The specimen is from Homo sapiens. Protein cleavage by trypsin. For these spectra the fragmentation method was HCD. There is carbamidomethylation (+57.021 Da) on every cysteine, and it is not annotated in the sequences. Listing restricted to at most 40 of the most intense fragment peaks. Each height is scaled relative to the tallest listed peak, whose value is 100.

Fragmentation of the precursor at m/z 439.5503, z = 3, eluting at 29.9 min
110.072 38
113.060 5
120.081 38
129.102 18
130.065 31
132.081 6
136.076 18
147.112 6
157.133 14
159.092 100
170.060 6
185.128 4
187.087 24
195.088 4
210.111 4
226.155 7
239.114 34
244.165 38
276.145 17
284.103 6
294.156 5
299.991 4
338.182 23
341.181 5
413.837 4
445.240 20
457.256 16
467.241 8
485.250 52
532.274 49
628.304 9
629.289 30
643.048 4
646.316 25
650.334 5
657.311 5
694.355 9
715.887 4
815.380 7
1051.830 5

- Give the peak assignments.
  147.112: y1
244.165: y2
445.240: y4
532.274: y5
646.316: y6
239.114: b2
338.182: b3
485.250: b4
129.102: y1-H2O
226.155: y2-H2O
341.181: y3-NH3
628.304: y6-H2O
629.289: y6-NH3
467.241: b4-H2O
457.256: a4
110.072: Imm-H
120.081: Imm-F
159.092: Imm-W

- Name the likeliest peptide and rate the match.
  {"HTVFWNSSNPK": "secure, 99%"}

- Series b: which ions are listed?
  b2, b3 and b4.

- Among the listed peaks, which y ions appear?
  y1, y2, y4, y5 and y6.